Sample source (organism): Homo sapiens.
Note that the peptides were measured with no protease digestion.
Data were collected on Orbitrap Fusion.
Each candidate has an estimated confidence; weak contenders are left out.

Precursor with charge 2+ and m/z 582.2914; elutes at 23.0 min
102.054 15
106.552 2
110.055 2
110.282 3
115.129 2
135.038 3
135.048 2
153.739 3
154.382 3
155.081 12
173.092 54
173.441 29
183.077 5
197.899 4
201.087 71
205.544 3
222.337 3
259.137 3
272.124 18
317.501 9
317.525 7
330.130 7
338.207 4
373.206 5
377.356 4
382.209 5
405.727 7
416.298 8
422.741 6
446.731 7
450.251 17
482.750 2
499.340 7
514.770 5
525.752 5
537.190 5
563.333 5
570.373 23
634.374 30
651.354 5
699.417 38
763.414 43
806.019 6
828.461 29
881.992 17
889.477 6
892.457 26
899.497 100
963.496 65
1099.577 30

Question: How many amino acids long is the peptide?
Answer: 10 residues in total.

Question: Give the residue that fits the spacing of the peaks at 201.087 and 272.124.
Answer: The gap is 71.037, which matches alanine (A), residue mass 71.037.

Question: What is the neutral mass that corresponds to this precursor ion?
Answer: A neutral mass of 1162.568 Da follows from (m/z − 1.00728) × 2.

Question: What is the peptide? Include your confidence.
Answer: AEAEEAM(+15.99)KRL [99%]

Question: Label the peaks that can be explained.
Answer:
899.497 → y8-CH4SO
201.087 → b2
963.496 → y8
173.092 → a2
763.414 → y6
699.417 → y6-CH4SO
634.374 → y5
828.461 → y7-CH4SO
892.457 → y7
570.373 → y5-CH4SO
272.124 → b3
102.054 → imm E
416.298 → y3
330.130 → internal EAE
446.731 → y7++
563.333 → y4
183.077 → b2-H2O
373.206 → y6-H2O++
382.209 → y6++

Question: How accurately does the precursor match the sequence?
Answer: Error +2.6 ppm vs. calculated m/z 582.2899.